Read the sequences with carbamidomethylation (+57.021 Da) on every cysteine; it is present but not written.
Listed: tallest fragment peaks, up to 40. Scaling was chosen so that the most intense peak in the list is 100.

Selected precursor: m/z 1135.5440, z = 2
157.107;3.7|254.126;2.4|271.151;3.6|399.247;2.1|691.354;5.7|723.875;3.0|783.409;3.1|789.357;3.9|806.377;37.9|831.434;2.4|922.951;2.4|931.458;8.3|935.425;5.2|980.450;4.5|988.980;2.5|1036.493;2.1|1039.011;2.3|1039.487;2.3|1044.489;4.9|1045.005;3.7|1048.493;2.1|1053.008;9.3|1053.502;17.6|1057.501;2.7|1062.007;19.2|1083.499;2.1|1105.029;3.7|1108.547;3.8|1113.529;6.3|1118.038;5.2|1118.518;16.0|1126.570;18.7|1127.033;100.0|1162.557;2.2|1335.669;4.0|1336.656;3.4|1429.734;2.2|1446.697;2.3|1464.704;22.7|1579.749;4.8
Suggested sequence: RNKYEDEINKRTNAENEF
Match confidence: 99%
Not ruled out: none
Modified residues: none
Monoisotopic mass: 2269.0723 Da
Precursor error: +0.5 ppm
Matched intensity: 73%
Cleavages seen: 13 of 17
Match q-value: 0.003
Source protein: Keratin, type II cytoskeletal 1 (KRT1, P04264)
Location: 267-284
Peaks accounted for: 980.450 is y8; 1108.547 is y9; 1335.669 is y11; 1464.704 is y12; 1579.749 is y13; 1057.501 is y17(2+); 271.151 is b2; 399.247 is b3; 691.354 is b5; 806.377 is b6; 935.425 is b7; 1048.493 is b8; 1162.557 is b9; 723.875 is b11(2+); 831.434 is b13(2+); 931.458 is b15(2+); 1053.008 is b17(2+); 1446.697 is y12-H2O; 254.126 is b2-NH3; 789.357 is b6-NH3; 1429.734 is b11-NH3; 922.951 is b15-NH3(2+); 1044.489 is b17-NH3(2+); 1127.033 is prec-NH3(2+); 1053.502 is b17(2+)+i

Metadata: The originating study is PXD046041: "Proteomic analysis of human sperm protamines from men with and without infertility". This sample is of Homo sapiens origin. Sample details: material: sperm; extract: acid-extracted protamines, gel bands of protamine 1 and 2. Proteolysis: chymotrypsin. Measured on Orbitrap Fusion Lumos.